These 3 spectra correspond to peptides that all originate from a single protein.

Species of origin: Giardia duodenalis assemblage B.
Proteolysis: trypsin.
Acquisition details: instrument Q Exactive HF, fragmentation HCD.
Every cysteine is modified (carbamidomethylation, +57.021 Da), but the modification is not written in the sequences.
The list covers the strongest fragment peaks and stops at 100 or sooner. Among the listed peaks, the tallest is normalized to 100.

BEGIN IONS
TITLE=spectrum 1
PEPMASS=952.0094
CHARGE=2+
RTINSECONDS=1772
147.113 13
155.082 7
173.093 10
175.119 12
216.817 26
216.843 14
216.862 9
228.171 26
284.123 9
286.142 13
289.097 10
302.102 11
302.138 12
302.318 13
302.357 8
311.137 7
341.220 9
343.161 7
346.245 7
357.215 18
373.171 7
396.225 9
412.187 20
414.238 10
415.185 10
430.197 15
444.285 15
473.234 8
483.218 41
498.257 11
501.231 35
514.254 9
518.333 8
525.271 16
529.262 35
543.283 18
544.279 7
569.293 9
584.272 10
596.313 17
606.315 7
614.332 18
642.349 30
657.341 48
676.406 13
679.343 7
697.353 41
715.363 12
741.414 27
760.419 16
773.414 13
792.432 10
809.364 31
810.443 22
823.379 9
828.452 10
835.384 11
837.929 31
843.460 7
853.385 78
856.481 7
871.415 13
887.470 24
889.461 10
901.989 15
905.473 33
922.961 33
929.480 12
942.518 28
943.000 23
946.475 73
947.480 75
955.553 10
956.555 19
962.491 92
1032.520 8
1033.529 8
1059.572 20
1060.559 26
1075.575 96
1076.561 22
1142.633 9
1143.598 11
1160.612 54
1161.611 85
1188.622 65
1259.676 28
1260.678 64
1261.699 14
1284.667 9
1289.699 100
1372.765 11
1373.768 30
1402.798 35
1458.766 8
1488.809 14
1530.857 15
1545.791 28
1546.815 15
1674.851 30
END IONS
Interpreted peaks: 147.113 (y1 +K), 346.245 (y3 +AK), 518.333 (y5 +TA), 676.406 (y7 +SA), 905.473 (y10 +GGD), 962.491 (y11 +G), 1075.575 (y12 +I), 1289.699 (y14 +TI), 1402.798 (y15 +I), 1530.857 (y17 +GA), 173.093 (b2 +AT), 302.138 (b3 +E), 373.171 (b4 +A), 430.197 (b5 +G), 501.231 (b6 +A), 715.363 (b8 +IT), 828.452 (b9 +I), 773.414 (y8-H2O), 887.470 (y10-H2O), 473.234 (y11-NH3++), 792.432 (y18-H2O++), 155.082 (b2-H2O), 284.123 (b3-H2O), 412.187 (b5-H2O), 483.218 (b6-H2O), 596.313 (b7-H2O), 697.353 (b8-H2O), 810.443 (b9-H2O), 943.000 (precursor-H2O++), 341.220 (internal IIGG)
Sequence: ATEAGAITIIGGGDSATAAKK, probability 0.99

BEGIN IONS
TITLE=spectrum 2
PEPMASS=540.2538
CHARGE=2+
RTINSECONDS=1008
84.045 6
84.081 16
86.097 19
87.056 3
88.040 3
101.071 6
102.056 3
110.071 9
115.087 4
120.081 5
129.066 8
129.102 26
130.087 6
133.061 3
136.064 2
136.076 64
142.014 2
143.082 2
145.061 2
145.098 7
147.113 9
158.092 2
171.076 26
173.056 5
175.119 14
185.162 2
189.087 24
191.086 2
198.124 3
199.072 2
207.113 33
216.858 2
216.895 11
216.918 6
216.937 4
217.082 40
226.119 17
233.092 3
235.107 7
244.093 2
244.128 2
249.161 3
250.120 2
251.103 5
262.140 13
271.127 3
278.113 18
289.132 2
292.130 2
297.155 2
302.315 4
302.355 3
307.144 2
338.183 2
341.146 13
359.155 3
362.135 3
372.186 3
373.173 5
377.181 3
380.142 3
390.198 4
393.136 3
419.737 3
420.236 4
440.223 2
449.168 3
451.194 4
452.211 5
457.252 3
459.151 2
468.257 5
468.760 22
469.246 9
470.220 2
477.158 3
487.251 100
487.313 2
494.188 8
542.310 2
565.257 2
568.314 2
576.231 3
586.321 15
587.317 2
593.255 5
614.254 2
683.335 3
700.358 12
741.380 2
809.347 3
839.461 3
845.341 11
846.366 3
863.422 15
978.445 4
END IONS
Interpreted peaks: 147.113 (y1 +K), 262.140 (y2 +D), 390.198 (y3 +Q), 487.251 (y4 +P), 244.128 (y4++), 586.321 (y5 +V), 700.358 (y6 +N), 863.422 (y7 +Y), 978.445 (y8 +D), 217.082 (b2 +TD), 380.142 (b3 +Y), 494.188 (b4 +N), 593.255 (b5 +V), 129.102 (y1-H2O), 130.087 (y1-NH3), 372.186 (y3-H2O), 373.173 (y3-NH3), 469.246 (y4-H2O), 470.220 (y4-NH3), 568.314 (y5-H2O), 683.335 (y6-NH3), 199.072 (b2-H2O), 362.135 (b3-H2O), 477.158 (b4-NH3), 576.231 (b5-NH3), 189.087 (a2), 565.257 (a5), 198.124 (internal PQ-CO), 226.119 (internal PQ), 244.093 (internal QD), 250.120 (internal YN-CO), 278.113 (internal YN), 341.146 (internal PQD), 377.181 (internal YNV), 84.045 (Imm-Q-NH3), 84.081 (Imm-K-NH3), 87.056 (Imm-N), 88.040 (Imm-D), 101.071 (Imm-Q), 136.076 (Imm-Y)
Sequence: TDYNVPQDK, probability 0.99

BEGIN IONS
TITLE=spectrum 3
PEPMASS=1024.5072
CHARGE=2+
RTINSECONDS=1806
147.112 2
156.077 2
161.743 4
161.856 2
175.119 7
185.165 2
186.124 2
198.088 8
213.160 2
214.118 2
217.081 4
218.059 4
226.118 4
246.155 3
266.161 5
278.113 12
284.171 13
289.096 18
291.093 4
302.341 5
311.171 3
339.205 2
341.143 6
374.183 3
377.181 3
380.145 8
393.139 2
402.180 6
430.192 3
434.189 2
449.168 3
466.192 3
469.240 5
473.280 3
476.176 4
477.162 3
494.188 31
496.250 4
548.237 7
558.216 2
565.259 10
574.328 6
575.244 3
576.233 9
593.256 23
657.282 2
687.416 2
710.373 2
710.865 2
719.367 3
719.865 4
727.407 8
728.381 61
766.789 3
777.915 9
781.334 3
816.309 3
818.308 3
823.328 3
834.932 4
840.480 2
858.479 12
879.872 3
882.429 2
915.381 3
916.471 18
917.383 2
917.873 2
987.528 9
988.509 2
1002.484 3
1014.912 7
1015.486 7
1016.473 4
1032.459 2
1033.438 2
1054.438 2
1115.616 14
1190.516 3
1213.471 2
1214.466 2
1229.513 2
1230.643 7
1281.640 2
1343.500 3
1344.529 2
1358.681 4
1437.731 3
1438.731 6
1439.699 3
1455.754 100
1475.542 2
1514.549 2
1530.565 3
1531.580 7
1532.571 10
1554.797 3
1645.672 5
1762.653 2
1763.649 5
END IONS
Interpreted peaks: 175.119 (y1 +R), 246.155 (y2 +A), 473.280 (y4 +NL), 574.328 (y5 +T), 687.416 (y6 +I), 858.479 (y8 +GN), 987.528 (y9 +E), 1115.616 (y10 +K), 1230.643 (y11 +D), 1455.754 (y13 +PQ), 728.381 (y13++), 777.915 (y14++ +V), 834.932 (y15++ +N), 916.471 (y16++ +Y), 217.081 (b2 +TD), 380.145 (b3 +Y), 494.188 (b4 +N), 593.256 (b5 +V), 1190.516 (b10), 840.480 (y8-H2O), 1437.731 (y13-H2O), 1438.731 (y13-NH3), 719.367 (y13-H2O++), 719.865 (y13-NH3++), 476.176 (b4-H2O), 477.162 (b4-NH3), 575.244 (b5-H2O), 576.233 (b5-NH3), 915.381 (b8-H2O), 466.192 (a4), 565.259 (a5), 1015.486 (precursor-H2O++), 186.124 (internal NV-CO), 214.118 (internal NV), 226.118 (internal PQ), 278.113 (internal YN), 311.171 (internal NVP), 341.143 (internal PQD), 377.181 (internal YNV), 393.139 (internal DYN), 430.192 (internal DKEG), 469.240 (internal PQDK)
Sequence: TDYNVPQDKEGNITNLAR, probability 0.99

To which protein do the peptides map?
Phosphoglycerate kinase (QR46_0733, A0A132NYP6).

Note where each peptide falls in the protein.
TDYNVPQDK (22-30), TDYNVPQDKEGNITNLAR (22-39), ATEAGAITIIGGGDSATAAKK (353-373).

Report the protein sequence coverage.
Together they cover 39 out of 409 residues (10%).